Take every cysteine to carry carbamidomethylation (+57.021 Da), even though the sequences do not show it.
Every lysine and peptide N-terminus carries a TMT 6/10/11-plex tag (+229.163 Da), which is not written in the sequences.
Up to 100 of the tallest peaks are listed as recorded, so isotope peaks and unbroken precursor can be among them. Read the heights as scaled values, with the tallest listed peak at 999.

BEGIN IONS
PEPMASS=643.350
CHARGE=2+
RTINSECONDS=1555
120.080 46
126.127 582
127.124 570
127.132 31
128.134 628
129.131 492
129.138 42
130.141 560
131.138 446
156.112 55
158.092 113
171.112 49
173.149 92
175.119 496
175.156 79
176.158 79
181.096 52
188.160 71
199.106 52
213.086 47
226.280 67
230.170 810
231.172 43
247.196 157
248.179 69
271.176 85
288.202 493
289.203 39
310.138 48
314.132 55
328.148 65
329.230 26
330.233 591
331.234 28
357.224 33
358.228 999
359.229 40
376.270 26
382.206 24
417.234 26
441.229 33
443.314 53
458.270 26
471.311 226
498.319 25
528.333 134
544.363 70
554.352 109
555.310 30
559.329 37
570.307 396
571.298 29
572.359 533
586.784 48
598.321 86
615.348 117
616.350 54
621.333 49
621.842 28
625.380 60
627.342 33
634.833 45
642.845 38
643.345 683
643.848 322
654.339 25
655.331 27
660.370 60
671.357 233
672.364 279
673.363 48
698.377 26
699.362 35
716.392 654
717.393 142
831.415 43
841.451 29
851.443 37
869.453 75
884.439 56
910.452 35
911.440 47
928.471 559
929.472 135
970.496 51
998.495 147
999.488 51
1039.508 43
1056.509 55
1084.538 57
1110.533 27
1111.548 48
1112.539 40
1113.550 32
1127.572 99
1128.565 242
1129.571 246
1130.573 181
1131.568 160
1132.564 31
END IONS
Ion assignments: tag reporter at 126.127, tag reporter at 127.124, tag reporter at 127.132, tag reporter at 128.134, tag reporter at 129.131, tag reporter at 129.138, tag reporter at 130.141, tag reporter at 131.138, y1-NH3 at 158.092, int. TP-CO at 171.112, y1 at 175.119, int. TP-H2O at 181.096, int. TP at 199.106, int. PD at 213.086, whole tag at 230.170, whole tag isotope at 231.172, y2-NH3 at 271.176, y2 at 288.202, y2 isotope at 289.203, int. PTE-H2O at 310.138, int. PDT at 314.132, int. PTE at 328.148, a1 at 330.233, a1 isotope at 331.234, b1 at 358.228, b1 isotope at 359.229, b3 at 570.307, y5-NH3 at 598.321, y5 at 615.348, y5 isotope at 616.350, p-NH3 2+ at 634.833, p 2+ at 643.345, p 2+ isotope at 643.848, b4 at 671.357, y6-H2O at 698.377, y6-NH3 at 699.362, y6 at 716.392, y6 isotope at 717.393, y7 at 831.415, b6-H2O at 851.443, b6 at 869.453, y8-H2O at 910.452, y8-NH3 at 911.440, y8 at 928.471, y8 isotope at 929.472, a7 at 970.496, b7 at 998.495
Ranking:
#1 QPDTPTELR [0.99]
Modified residues: only the fixed ones | Calculated mass: 1284.6877 Da | Explained intensity: 73% | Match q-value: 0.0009 | Protein match: Maleylacetoacetate isomerase (GSTZ1, O43708) | Organism: Homo sapiens | Observed mass: 1284.685 Da | Order taken from the database: P5-T6

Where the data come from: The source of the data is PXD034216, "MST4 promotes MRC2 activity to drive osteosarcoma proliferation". The sample under study is from Homo sapiens. The sample: strain: SaOS-2; material: osteosarcoma cells; tmt mix: MST4 overexpression and empty vector control, three replicates each. Protease used: trypsin. Recorded with HCD fragmentation (instrument: Orbitrap Fusion).